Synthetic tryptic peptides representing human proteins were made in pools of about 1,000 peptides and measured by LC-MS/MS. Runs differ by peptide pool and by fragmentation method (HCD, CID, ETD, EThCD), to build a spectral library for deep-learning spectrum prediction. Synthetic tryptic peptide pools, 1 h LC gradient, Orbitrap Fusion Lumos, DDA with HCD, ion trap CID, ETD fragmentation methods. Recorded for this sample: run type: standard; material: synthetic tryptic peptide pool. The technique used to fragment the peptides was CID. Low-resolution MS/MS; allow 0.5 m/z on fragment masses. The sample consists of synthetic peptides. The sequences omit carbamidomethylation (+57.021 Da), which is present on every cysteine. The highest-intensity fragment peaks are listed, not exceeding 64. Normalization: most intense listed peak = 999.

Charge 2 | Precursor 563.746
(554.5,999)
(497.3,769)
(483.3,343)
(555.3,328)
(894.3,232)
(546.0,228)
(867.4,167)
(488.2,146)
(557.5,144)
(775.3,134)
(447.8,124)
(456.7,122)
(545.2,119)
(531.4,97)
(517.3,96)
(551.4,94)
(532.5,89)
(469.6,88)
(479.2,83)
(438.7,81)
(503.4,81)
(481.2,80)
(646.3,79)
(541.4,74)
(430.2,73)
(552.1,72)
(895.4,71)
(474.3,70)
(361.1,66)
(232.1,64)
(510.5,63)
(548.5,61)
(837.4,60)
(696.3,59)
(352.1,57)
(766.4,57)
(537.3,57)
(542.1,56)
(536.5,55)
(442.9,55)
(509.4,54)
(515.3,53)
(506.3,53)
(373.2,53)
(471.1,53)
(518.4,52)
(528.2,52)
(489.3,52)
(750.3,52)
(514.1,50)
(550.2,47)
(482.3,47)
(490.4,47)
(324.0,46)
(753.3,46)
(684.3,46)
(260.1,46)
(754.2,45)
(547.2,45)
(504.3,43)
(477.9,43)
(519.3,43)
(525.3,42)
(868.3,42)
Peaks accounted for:
y7: 766.4
y8 +T: 867.4
b2 +CV: 260.1
b3 +T: 361.1
b6 +KCT: 750.3
b7 +S: 837.4
b8 +G: 894.3
b8^2: 447.8
b9^2 +V: 497.3
b4-H2O: 471.1
a2: 232.1
p-H2O^2: 554.5
y8 iso1: 868.3
b8 iso1: 895.4
Rank 1: CVTKCTSGVD
Estimated confidence: confident
Modifications: only the fixed ones
Calculated monoisotopic mass: 1125.4794 Da
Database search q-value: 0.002
Stretches of unproven order: C1-V2, K4-T6